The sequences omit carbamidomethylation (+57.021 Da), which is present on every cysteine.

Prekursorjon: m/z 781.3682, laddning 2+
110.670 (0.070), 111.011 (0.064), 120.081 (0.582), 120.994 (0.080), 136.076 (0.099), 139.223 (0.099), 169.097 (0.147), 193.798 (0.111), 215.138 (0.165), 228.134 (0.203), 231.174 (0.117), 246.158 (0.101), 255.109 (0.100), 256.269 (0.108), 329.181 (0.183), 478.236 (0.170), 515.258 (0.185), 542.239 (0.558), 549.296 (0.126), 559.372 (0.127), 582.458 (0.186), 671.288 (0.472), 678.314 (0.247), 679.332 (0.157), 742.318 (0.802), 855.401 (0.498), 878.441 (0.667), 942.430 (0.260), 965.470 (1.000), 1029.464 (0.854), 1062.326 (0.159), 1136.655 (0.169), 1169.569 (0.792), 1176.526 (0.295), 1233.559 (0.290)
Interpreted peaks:
mz,ion
542.239,y4
742.318,y6 +AE
855.401,y7 +L
942.430,y8 +S
1029.464,y9 +S
1176.526,y10 +F
1233.559,y11 +G
228.134,b3 +GGL
329.181,b4 +T
678.314,y6-CH4SO
878.441,y8-CH4SO
965.470,y9-CH4SO
515.258,b6-H2O
215.138,internal LT
120.081,F immonium
136.076,Y immonium
Possible identities: {"GGLTGFSSLAEGYM[Oxidation]R": "99%"}
Modified residues: oxidation on M14; Calculated monoisotopic mass: 1560.7242 Da; Precursor error: -1.5 ppm; Backbone bonds with an ion: 8 of 14; Source protein: Protein FAM221A (FAM221A, A4D161); Observed mass: 1560.722 Da

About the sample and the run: Organism of origin: Homo sapiens. Fragmented using HCD.